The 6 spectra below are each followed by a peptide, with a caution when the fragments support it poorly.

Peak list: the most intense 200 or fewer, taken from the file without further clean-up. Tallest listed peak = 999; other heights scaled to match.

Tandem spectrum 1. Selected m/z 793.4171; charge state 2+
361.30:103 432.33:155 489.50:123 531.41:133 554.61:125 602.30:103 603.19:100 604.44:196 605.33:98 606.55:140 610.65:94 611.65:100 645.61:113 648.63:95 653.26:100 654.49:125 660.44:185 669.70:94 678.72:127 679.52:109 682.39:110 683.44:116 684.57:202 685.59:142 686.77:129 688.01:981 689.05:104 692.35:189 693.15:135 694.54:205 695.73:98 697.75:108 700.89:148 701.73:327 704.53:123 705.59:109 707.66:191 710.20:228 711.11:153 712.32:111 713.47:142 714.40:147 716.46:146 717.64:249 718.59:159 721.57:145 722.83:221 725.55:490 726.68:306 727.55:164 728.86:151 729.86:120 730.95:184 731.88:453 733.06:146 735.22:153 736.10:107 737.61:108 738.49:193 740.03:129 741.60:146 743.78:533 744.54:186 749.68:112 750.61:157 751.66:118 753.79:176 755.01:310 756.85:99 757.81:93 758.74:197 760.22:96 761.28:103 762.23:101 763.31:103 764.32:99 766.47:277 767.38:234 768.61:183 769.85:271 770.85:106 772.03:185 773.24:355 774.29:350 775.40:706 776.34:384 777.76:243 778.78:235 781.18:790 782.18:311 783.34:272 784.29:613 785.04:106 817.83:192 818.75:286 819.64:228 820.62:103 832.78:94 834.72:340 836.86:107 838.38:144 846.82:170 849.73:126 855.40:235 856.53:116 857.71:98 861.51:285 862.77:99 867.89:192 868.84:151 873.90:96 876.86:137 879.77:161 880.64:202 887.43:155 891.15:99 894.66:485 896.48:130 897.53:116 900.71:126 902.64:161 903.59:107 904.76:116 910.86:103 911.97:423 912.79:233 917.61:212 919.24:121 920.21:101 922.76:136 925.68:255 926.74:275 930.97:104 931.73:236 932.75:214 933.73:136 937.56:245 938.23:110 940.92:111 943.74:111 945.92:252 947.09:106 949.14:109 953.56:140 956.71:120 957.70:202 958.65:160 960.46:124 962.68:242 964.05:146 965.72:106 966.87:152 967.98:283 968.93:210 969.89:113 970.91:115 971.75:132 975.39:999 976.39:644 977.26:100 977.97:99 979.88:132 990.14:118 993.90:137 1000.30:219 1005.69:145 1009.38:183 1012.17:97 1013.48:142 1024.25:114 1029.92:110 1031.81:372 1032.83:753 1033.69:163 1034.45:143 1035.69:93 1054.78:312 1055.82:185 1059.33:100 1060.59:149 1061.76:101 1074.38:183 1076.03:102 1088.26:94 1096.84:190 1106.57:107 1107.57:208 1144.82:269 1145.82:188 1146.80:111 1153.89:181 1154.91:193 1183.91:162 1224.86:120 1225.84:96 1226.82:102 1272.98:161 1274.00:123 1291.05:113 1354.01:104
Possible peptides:
1. ALQGALEELEVAEGR as its M+1 isotope	moderate, 65%
2. another sequence or form	very low, 35%
Fragment ions: 361.30 y3; 432.33 y4; 531.41 y5; 554.61 b6; 660.44 y6; 784.29 parent-H2O 2+; 902.64 y8; 903.59 y8 isotope; 925.68 b9; 1031.81 y9; 1054.78 b10; 1055.82 b10 isotope; 1144.82 y10; 1145.82 y10 isotope; 1224.86 b12; 1225.84 b12 isotope

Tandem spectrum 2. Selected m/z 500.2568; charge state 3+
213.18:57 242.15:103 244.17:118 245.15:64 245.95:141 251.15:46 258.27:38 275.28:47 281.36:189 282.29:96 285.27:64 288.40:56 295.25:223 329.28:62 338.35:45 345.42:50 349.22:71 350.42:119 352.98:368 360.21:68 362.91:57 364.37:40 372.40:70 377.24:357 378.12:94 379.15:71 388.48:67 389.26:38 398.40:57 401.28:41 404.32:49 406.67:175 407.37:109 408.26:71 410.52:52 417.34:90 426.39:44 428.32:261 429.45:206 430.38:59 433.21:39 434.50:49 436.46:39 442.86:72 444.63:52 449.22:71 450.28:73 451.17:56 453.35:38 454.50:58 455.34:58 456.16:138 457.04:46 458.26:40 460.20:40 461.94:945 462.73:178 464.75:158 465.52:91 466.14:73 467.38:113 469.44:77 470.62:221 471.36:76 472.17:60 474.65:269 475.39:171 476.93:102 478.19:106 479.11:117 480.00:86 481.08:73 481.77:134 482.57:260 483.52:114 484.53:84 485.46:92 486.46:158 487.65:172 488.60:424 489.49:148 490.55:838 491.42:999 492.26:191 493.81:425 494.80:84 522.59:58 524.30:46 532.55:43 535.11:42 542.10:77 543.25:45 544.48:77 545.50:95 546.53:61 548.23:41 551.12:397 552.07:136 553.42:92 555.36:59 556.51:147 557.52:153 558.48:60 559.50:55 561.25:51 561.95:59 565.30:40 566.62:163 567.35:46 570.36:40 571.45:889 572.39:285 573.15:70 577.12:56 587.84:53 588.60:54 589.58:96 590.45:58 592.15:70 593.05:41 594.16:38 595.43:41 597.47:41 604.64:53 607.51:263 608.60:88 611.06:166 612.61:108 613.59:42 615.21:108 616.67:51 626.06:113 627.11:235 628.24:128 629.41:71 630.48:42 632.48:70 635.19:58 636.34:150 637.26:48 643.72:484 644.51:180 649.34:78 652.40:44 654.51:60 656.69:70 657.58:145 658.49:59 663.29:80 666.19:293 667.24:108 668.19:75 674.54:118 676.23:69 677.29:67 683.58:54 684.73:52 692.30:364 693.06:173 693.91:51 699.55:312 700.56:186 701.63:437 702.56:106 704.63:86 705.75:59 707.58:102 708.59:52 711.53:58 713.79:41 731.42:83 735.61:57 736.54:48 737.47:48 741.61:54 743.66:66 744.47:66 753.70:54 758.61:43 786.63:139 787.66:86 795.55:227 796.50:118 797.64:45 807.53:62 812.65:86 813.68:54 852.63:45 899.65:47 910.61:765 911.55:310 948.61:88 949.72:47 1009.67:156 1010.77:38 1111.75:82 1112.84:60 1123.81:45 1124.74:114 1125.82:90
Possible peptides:
1. PAAHLVDEDYIQK	very high, 99%
Fragment ions: 245.95 b5 2+; 275.28 y2; 295.25 b6 2+; 352.98 b7 2+; 377.24 b4; 378.12 b4 isotope; 417.34 b8 2+; 490.55 b5; 551.12 y4; 552.07 y4 isotope; 556.51 b10 2+; 589.58 b6; 666.19 y11 2+ or y5; 701.63 y12 2+; 795.55 y6; 796.50 y6 isotope; 910.61 y7; 911.55 y7 isotope; 948.61 b9; 949.72 b9 isotope; 1009.67 y8; 1010.77 y8 isotope

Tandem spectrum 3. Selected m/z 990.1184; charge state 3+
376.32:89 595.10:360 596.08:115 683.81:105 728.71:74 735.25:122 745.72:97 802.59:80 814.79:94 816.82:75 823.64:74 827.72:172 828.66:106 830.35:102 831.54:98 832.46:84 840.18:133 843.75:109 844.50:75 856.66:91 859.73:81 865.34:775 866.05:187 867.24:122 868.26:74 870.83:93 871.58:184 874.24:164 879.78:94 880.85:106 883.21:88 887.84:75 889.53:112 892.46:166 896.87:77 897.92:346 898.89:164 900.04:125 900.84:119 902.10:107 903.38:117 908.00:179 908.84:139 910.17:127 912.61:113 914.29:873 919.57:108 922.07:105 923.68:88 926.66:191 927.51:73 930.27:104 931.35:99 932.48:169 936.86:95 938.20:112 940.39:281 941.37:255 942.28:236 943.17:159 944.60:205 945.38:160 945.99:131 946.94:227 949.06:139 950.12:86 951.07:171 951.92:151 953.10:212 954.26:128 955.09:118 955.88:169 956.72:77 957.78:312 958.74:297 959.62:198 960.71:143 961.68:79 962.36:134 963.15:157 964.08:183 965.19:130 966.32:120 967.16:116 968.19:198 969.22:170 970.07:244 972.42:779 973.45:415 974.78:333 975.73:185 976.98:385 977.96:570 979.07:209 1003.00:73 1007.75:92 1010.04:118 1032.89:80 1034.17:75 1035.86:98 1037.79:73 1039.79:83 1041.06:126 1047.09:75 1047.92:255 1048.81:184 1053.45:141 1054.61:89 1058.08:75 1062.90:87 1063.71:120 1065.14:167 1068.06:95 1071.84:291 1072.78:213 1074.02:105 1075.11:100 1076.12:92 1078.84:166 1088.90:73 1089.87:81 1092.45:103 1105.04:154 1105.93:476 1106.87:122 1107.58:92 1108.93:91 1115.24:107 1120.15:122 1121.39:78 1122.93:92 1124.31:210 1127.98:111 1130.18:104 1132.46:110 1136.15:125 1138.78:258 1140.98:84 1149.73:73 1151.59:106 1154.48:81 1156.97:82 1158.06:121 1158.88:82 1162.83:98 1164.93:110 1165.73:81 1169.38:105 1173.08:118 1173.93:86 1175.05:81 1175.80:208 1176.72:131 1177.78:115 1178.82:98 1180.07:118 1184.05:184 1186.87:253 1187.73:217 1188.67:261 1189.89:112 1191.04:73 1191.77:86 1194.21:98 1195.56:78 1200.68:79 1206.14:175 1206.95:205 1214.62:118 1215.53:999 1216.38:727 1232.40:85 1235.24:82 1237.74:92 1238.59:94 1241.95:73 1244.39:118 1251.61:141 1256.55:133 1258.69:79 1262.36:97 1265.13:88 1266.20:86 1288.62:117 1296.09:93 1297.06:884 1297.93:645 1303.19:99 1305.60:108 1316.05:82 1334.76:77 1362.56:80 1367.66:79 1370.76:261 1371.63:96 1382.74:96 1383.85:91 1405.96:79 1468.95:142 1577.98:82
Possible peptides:
1. DLFYGYDTLM(ox)ENVSDPSHIDFAHHK as its M+1 isotope	very low, 25%
2. DLFYGYDTLM(ox)EN(deam)VSDPSHIDFAHHK	very low, 15%
3. another sequence or form	low, 60%
Fragment ions (top candidate): 376.32 b3; 595.10 y10 2+; 802.59 y14 2+; 874.24 b7; 940.39 y16 2+; 1105.04 y19 2+; 1107.58 b19 2+; 1188.67 y10; 1215.53 y21 2+; 1238.59 b21 2+; 1297.06 y22 2+

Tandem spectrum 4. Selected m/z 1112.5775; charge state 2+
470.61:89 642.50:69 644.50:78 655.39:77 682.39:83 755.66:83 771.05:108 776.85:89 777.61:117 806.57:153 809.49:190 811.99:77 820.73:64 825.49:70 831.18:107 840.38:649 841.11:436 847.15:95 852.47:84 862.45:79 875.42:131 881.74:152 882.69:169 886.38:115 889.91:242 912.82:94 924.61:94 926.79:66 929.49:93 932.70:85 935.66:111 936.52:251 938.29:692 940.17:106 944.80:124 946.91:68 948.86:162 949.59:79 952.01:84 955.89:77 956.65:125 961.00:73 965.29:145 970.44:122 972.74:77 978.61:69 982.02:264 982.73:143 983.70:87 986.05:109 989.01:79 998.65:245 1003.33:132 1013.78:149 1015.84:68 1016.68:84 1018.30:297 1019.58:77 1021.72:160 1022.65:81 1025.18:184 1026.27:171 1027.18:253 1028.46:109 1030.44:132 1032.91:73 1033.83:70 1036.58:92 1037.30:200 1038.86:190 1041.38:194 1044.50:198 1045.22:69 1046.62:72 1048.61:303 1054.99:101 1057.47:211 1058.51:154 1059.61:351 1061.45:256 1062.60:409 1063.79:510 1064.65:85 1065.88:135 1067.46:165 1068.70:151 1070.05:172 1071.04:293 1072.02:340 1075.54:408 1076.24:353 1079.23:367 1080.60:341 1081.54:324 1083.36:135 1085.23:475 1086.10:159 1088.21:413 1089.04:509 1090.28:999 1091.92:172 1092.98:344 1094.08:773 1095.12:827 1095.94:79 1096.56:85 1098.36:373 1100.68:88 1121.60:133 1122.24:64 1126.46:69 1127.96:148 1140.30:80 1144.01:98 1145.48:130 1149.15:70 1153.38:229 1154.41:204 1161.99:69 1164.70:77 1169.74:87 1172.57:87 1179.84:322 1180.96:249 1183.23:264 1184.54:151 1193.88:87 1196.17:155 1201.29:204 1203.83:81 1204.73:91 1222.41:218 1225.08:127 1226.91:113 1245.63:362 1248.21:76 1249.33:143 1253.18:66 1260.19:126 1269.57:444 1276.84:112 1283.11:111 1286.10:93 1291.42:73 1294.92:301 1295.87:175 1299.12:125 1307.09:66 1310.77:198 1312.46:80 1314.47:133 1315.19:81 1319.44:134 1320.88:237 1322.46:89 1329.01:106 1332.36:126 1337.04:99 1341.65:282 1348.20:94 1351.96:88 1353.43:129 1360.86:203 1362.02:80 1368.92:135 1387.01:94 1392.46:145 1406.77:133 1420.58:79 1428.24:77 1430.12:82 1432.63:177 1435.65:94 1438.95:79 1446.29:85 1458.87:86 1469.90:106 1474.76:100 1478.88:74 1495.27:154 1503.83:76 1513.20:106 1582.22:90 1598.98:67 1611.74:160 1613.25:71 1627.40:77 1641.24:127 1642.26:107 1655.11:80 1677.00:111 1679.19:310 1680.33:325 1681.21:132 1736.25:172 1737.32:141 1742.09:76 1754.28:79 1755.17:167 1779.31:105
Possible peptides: unassigned

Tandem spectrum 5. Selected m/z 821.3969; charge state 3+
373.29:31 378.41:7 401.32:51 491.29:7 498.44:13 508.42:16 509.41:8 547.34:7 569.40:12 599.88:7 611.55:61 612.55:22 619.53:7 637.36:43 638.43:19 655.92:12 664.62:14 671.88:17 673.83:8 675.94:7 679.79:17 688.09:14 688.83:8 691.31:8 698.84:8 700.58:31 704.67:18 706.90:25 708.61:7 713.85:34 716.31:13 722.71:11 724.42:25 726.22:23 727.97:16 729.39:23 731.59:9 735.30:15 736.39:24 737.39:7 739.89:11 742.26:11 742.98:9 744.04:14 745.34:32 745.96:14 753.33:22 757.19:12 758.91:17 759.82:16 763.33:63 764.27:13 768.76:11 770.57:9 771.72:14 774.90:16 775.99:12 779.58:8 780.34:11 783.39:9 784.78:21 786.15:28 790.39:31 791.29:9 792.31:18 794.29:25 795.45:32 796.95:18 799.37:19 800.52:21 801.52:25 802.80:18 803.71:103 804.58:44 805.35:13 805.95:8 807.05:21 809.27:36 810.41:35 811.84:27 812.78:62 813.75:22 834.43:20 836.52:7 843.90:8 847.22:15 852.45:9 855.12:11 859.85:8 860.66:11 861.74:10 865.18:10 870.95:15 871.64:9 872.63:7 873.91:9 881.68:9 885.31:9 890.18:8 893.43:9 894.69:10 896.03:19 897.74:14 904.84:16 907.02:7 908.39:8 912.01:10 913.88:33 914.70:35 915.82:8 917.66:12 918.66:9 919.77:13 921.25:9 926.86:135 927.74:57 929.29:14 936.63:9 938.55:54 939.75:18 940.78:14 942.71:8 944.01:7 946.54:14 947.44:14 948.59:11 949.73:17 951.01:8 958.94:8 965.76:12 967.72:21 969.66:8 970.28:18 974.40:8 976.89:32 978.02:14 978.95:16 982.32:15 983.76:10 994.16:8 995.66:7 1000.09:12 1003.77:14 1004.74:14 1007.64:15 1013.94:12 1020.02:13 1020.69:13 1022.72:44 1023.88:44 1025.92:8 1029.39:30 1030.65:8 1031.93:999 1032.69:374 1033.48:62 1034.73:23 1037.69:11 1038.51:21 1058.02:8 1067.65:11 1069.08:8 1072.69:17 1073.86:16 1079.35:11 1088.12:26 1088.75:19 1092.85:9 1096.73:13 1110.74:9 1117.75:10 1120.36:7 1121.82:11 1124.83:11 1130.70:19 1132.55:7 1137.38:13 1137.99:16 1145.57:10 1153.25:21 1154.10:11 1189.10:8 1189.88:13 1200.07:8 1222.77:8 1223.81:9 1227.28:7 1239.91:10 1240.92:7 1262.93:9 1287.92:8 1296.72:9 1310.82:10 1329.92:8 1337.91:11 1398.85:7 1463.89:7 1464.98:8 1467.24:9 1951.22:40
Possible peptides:
1. TGEIPIPYKPDVDVDSVEW(diox)DR	high, 85%
2. another sequence or form	very low, 15%
Fragment ions: 373.29 a4; 401.32 b4; 611.55 b6; 612.55 b6 isotope; 637.36 y4; 638.43 y4 isotope; 736.39 y5; 737.39 y5 isotope; 913.88 b17 2+; 926.86 y15 2+; 938.55 y7; 1022.72 y17-H2O 2+; 1031.93 y17 2+; 1088.12 y18 2+

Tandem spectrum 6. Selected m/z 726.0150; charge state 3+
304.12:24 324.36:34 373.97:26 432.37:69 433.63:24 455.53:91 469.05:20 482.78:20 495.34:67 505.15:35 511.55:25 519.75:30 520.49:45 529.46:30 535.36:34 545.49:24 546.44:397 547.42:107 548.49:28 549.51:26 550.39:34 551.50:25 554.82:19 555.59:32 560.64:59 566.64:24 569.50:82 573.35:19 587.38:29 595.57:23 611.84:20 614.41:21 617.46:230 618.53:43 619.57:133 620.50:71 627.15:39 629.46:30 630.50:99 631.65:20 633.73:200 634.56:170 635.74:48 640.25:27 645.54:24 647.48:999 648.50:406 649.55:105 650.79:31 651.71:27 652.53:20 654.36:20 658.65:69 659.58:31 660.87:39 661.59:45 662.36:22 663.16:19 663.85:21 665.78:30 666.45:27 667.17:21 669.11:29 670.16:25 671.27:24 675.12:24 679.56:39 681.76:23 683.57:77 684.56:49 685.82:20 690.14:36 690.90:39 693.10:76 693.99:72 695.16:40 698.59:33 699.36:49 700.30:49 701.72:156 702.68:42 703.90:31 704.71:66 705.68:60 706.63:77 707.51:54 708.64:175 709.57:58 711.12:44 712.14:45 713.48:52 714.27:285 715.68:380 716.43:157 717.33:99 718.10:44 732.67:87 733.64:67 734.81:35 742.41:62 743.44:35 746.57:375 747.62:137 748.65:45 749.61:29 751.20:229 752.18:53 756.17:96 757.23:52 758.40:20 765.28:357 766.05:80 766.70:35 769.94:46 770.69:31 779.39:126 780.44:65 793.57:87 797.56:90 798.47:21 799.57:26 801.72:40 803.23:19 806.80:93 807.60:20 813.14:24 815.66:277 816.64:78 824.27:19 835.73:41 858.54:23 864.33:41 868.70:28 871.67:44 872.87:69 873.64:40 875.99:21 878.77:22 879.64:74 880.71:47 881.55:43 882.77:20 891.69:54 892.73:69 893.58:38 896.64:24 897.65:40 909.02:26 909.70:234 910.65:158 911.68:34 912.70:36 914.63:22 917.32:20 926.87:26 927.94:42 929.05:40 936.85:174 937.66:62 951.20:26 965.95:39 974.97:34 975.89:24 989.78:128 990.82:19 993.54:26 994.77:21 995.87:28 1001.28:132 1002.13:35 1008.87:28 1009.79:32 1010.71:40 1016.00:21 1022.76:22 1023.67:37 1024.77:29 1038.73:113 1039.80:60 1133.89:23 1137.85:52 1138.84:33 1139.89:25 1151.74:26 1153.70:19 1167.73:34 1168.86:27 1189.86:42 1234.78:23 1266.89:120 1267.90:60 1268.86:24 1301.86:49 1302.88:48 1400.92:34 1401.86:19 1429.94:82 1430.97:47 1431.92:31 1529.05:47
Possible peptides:
1. VKDYLLM(ox)EEEYVTNQER as its M+1 isotope	high, 90%
2. VKDYLLM(ox)EEEYVTN(deam)QER	very low, 5%
Fragment ions (top candidate): 432.37 y3; 455.53 y7 2+; 546.44 y4; 547.42 y4 isotope; 569.50 b9 2+; 619.57 b5; 620.50 b5 isotope; 630.50 y5-NH3; 631.65 y5-NH3 isotope; 647.48 y5; 648.50 y5 isotope; 715.68 b11 2+; 732.67 b6; 746.57 y6; 747.62 y6 isotope; 756.17 b12-H2O 2+; 765.28 b12 2+; 806.80 b13-H2O 2+; 815.66 b13 2+; 879.64 b7; 880.71 b7 isotope; 909.70 y7; 910.65 y7 isotope; 936.85 b15 2+; 1001.28 b16 2+; 1038.73 y8 or y16 2+; 1167.73 y9; 1168.86 y9 isotope; 1266.89 b10; 1267.90 b10 isotope; 1429.94 b11; 1430.97 b11 isotope

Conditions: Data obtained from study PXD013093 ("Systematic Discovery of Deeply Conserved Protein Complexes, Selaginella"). Sample origin: Selaginella moellendorffii. Cleavage enzyme: trypsin. What were the spectra measured on? Orbitrap Fusion Lumos. Fragment tolerance: 0.5 m/z.